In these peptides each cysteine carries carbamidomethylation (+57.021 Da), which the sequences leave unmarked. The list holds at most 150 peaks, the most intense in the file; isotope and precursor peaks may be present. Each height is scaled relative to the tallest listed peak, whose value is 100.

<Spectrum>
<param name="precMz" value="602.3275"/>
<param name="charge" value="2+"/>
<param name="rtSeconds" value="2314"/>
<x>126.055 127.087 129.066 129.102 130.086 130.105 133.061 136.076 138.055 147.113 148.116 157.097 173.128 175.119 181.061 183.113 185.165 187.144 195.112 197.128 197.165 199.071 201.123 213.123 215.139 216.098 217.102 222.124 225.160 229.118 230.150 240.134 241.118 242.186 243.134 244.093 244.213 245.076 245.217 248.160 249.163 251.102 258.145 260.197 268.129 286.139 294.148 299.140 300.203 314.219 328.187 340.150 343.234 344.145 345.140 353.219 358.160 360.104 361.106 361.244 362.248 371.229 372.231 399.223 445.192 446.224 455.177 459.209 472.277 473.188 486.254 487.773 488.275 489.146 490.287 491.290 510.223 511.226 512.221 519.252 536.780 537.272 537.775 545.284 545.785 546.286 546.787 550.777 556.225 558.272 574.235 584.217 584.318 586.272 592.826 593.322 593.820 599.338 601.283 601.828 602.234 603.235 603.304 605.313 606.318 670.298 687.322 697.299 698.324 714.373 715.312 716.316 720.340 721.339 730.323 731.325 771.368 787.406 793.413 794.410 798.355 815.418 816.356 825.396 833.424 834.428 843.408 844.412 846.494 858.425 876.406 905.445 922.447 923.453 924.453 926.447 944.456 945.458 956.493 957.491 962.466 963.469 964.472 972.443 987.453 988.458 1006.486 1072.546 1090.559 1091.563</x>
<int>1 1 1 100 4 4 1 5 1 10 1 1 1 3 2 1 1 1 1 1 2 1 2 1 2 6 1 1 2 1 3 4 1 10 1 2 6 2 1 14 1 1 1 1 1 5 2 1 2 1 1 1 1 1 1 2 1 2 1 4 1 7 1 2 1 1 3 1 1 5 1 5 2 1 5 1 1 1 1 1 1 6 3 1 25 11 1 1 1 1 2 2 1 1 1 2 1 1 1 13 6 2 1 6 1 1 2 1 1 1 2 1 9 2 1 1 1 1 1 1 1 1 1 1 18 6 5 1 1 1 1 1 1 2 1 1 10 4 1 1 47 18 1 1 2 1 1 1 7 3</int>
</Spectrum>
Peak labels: y1 147.113 | y2 248.160 | y3 361.244 | y4 490.287 | y5 605.313 | y6 720.340 | y7 833.424 | y8 962.466 | y9 1090.559 | y9²⁺ 545.785 | b2 242.186 | b3 371.229 | b5 599.338 | b6 714.373 | b7 843.408 | b8 956.493 | y1-H2O 129.102 | y1-NH3 130.086 | y2-H2O 230.150 | y4-H2O 472.277 | y7-H2O 815.418 | y8-H2O 944.456 | y9-H2O 1072.546 | y9-H2O²⁺ 536.780 | y9-NH3²⁺ 537.272 | b2-NH3 225.160 | b3-H2O 353.219 | b7-H2O 825.396 | a3 343.234 | prec-H2O²⁺ 593.322 | IT-CO internal 187.144 | IT-H2O internal 197.128 | LD-CO internal 201.123 | IT internal 215.139 | LD internal 229.118 | KE-H2O internal 240.134 | EL internal 243.134 | DE internal 245.076 | KE internal 258.145 | ELD-H2O internal 340.150 | LDD internal 344.145 | ELD internal 358.160 | DDE internal 360.104 | DEIT internal 459.209 | ELDD internal 473.188 | KELD internal 486.254 | y1-H2O 13C 130.105 | y1 13C 148.116 | y2 13C 249.163 | DDE internal 13C 361.106 | y3 13C 362.248 | b3 13C 372.231 | y4 13C 491.290 | y9-NH3²⁺ 13C 537.775 | y9²⁺ 13C 546.286 | y9²⁺ 13C2 546.787 | prec-H2O²⁺ 13C 593.820 | y5 13C 606.318 | y6 13C 721.339 | y7 13C 834.428 | b7 13C 844.412 | y8-H2O 13C 945.458 | b8 13C 957.491 | y8 13C 963.469 | y8 13C2 964.472 | y9 13C 1091.563
Suggested sequence: IKELDDEITK
Confidence in the match: 0.99
Competing matches: none found
Elemental formula: C52H90N12O20 | Calculated mass: 1202.6394 Da | Precursor mass error: +0.8 ppm | Matched intensity: 75% | Cleavages seen: 9 of 9 | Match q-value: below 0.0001 | Protein match: Myosin heavy chain (EHI_110180, C4LU72) | Precursor neutral mass: 1202.640 Da

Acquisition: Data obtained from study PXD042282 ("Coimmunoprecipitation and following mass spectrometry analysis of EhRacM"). Organism(s): Entamoeba histolytica HM-1:IMSS. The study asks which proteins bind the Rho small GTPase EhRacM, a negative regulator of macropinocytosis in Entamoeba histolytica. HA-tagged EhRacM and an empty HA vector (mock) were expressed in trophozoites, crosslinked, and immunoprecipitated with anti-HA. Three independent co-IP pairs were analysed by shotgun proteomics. Experimental condition: strain: HM-1:IMSS; material: trophozoites; genotype: empty vector (pEhEx-HA mock); treatment: DSP crosslinking; medium: BIS medium; extract: anti-HA co-immunoprecipitation eluate. Proteolysis: trypsin. These spectra were measured on Orbitrap Fusion Lumos.